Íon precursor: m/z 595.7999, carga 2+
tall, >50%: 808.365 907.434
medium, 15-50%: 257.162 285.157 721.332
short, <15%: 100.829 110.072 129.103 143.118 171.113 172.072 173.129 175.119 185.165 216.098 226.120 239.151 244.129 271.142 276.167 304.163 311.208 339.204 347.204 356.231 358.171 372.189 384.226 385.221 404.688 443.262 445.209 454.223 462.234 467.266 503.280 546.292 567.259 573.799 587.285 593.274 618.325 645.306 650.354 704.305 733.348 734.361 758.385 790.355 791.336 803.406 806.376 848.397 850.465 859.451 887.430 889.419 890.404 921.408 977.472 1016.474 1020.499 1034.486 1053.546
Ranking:
#1 RLDMELEER (confidence 0.90)
Elemental formula: C48H83N15O18S; Monoisotopic mass: 1189.5761 Da; Explained intensity: 10%; Cleavages seen: 7 of 8; Source protein: DUF2802 domain-containing protein (DVU_3225, Q725H1); Protein positions: 73-81; Organism: Nitratidesulfovibrio vulgaris
Annotation: 175.119: y1; 304.163: y2; 385.221: b3; 546.292: y4; 587.285: p-NH3 2+; 645.306: b5; 758.385: b6; 806.376: y6; 887.430: b7; 921.408: y7; 1016.474: b8; 1034.486: y8
Probably mixed in: GGGIVSQMDATR, 2+, precursor 596.30. Ions: 172.072: b3; 276.167: y2; 285.157: b4; 347.204: y3; 384.226: b5; 462.234: y4; 593.274: y5; 721.332: y6; 808.365: y7; 907.434: y8

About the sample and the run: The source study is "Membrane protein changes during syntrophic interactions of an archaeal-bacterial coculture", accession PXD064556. Species listed for the study: Nitratidesulfovibrio vulgaris str. Hildenborough and Methanococcus maripaludis S2. Conditions of this sample: material: whole cells; medium: CCMA medium, anaerobic, 37 °C; time: stationary phase. Cleaved with trypsin. Instrument: Orbitrap Exploris 480 (fragmentation by HCD).